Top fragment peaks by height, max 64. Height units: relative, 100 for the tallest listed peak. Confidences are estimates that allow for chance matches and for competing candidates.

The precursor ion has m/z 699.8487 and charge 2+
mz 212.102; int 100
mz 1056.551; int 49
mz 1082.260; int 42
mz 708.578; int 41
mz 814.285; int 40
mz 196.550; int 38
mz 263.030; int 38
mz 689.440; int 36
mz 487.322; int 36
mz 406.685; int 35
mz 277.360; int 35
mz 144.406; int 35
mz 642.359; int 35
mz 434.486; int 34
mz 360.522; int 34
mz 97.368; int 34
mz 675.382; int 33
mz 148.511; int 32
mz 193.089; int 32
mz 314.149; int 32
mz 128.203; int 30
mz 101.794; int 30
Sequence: GGPMFYAGMVGLAK, probability 90%
Modifications: none
Calculated monoisotopic mass: 1397.6836 Da
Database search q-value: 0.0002
Species: Sparus aurata
Residues whose order the peaks leave open: G1-P3, F5-A7, G8-M9, V10-K14
Peaks accounted for: 487.32 -> y5 | 675.38 -> y7 | 1056.55 -> y10 | 212.10 -> b3

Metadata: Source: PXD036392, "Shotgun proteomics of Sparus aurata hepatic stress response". The sample analysed here came from Sparus aurata. Proteolysis: trypsin. Instrument used: Q Exactive.